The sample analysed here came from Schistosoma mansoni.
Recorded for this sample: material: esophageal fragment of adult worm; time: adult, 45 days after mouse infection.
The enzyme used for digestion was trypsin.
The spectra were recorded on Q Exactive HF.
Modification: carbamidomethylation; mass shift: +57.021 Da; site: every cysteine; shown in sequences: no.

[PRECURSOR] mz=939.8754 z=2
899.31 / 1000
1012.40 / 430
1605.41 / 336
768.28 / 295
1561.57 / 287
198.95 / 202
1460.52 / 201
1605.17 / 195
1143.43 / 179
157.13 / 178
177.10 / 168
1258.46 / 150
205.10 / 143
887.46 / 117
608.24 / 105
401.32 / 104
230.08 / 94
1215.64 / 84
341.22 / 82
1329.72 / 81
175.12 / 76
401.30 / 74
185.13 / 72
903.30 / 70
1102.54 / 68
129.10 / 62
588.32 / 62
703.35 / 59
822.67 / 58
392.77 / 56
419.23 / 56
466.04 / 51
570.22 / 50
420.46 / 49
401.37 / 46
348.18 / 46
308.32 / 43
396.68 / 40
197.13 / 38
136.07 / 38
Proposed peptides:
1) GFLTSDDMIMCSECGR [very strong]
Formula: C74H119N21O28S4 | Cleavages seen: 10 of 15 | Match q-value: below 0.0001 | Observed mass: 1877.736 Da | Residues whose order the peaks leave open: G1-F2, S5-D6, S12-G15
Assigned peaks: [(899.31, "y7"), (1012.40, "y8"), (768.28, "y6"), (1561.57, "y13"), (1460.52, "y12"), (1143.43, "y9"), (177.10, "a2"), (1258.46, "y10"), (205.10, "b2"), (608.24, "y5"), (175.12, "y1"), (419.23, "b4")]